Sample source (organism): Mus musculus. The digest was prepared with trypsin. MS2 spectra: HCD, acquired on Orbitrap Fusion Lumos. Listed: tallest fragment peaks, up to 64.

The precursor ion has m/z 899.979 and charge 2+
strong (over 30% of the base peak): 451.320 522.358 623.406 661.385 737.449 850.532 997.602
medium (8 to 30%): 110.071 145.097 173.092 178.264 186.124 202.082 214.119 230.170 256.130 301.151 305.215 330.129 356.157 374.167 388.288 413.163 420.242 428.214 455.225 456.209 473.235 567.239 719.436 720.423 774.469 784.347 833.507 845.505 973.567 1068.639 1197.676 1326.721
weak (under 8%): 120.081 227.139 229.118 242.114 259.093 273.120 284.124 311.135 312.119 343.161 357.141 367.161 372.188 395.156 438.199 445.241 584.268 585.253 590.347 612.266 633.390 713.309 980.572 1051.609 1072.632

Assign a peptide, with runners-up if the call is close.
1) TASNVEEAFINTAK(tmtpro) (confidence 99%)

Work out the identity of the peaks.
y1 at 451.320; y2 at 522.358; y3 at 623.406; y4 at 737.449; y5 at 850.532; y6 at 997.602; y7 at 1068.639; y8 at 1197.676; y9 at 1326.721; b2 at 173.092; b4 at 374.167; b5 at 473.235; y4-H2O at 719.436; y4-NH3 at 720.423; y5-NH3 at 833.507; y6-NH3 at 980.572; y7-NH3 at 1051.609; b3-H2O at 242.114; b4-H2O at 356.157; b4-NH3 at 357.141; b5-H2O at 455.225; b5-NH3 at 456.209; b6-H2O at 584.268; b6-NH3 at 585.253; b7-H2O at 713.309; b8-H2O at 784.347; a2 at 145.097; a5 at 445.241; internal NV-CO at 186.124; internal SN at 202.082; internal NV at 214.119; internal VE at 229.118; internal EE at 259.093; internal ASN at 273.120; internal SNV at 301.151; internal EEA-H2O at 312.119; internal EEA at 330.129; internal NVE at 343.161; internal ASNV at 372.188; imm. F at 120.081; cleaved tag at 305.215